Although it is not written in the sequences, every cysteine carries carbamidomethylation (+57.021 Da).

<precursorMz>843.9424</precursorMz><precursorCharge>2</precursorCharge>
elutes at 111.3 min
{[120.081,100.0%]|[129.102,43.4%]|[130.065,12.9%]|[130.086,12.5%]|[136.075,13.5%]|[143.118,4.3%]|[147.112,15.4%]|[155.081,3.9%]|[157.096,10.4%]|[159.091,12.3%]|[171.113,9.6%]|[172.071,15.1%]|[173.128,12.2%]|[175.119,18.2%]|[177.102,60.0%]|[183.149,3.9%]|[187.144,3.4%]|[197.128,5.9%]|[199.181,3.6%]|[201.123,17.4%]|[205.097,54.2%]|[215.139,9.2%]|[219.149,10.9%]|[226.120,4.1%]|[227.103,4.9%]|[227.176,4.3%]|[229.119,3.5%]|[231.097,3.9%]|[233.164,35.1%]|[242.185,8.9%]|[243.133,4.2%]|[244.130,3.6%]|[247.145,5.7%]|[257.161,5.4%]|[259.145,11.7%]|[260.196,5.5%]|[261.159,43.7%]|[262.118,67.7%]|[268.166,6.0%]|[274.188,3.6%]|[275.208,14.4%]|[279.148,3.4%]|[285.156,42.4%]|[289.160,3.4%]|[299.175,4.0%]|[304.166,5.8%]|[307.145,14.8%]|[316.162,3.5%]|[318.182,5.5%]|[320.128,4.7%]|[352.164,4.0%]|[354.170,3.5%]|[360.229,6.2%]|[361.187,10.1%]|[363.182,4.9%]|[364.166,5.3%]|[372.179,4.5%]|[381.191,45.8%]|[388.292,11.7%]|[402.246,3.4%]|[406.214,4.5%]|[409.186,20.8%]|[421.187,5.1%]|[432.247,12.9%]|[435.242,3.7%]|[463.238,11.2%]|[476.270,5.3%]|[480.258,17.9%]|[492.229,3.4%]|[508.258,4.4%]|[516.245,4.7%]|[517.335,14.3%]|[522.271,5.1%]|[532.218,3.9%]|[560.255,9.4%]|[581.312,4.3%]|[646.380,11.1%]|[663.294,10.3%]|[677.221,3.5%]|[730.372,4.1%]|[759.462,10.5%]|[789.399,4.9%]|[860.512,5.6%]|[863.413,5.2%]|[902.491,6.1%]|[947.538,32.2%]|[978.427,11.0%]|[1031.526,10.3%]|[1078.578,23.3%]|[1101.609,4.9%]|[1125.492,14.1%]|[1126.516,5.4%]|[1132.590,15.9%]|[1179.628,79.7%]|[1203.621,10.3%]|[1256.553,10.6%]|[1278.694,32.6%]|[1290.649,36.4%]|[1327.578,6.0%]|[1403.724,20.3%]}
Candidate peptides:
  GFGFVTMSTLEELKK	0.99
Calculated monoisotopic mass: 1685.8698 Da
Explained intensity: 56%
Backbone bonds with an ion: 13 of 14
Measured neutral mass: 1685.870 Da
Interpreted peaks: 120.081 -> F immonium, 129.102 -> y1-H2O, 130.086 -> y1-NH3, 147.112 -> y1, 173.128 -> internal-VT-CO, 177.102 -> a2, 187.144 -> internal-TL-CO, 197.128 -> internal-TL-H2O, 201.123 -> internal-VT, 205.097 -> b2, 215.139 -> internal-TL, 219.149 -> internal-FV-CO, 242.185 -> internal-LK, 243.133 -> internal-LE, 247.145 -> internal-FV, 262.118 -> b3, 275.208 -> y2, 304.166 -> internal-GFV, 320.128 -> internal-TMS, 352.164 -> internal-FGF, 372.179 -> internal-LEE, 381.191 -> a4, 388.292 -> y3, 409.186 -> b4, 480.258 -> a5, 508.258 -> b5, 517.335 -> y4, 581.312 -> y10-H2O^2, 646.380 -> y5, 759.462 -> y6, 860.512 -> y7, 947.538 -> y8, 1078.578 -> y9, 1179.628 -> y10, 1278.694 -> y11

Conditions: Source species: Glycine max. Conditions of this sample: material: leaf; setting: growth chamber, vermiculite; time: 28 days after planting. Protease used: trypsin. Spectra were acquired on Q Exactive HF.